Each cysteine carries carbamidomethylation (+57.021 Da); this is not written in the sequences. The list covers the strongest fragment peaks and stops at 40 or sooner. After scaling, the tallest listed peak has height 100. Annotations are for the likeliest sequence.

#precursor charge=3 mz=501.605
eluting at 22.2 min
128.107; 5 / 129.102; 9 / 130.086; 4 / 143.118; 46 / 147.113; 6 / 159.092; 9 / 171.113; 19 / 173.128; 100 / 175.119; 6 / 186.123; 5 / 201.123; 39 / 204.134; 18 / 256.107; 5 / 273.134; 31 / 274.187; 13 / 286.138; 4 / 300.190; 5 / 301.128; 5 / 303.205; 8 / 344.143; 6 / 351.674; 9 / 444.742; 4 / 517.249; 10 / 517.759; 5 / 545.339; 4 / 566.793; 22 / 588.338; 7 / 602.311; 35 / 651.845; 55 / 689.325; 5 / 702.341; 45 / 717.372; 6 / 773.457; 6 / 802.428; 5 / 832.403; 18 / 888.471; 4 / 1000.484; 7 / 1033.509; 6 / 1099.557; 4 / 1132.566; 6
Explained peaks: y1-H2O 129.10, y1-NH3 130.09, internal VA-CO 143.12, y1 147.11, internal VA 171.11, a2 173.13, y2-H2O 186.12, b2 201.12, y2 204.13, internal EVG 286.14, b3 300.19, y3 303.21, y10^2 566.79, y11^2 602.31, y12^2 651.85, y6 689.33, y9 1033.51, y10 1132.57
Sequence: SIVAVTSRPCEVGK - firm, 99%
PTMs: only the fixed ones | Formula: C63H111N19O21S | Monoisotopic mass: 1501.7923 Da | Backbone bonds with an ion: 8 of 13 | Protein's organism: Psylliodes chrysocephalus | Observed mass: 1501.793 Da

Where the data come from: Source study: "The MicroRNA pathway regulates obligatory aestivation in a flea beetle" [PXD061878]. The sample material stems from Psylliodes chrysocephalus. Conditions of this sample: material: whole body, adult females (pool of 4). Digestion protease: trypsin. Setup: Q Exactive, HCD.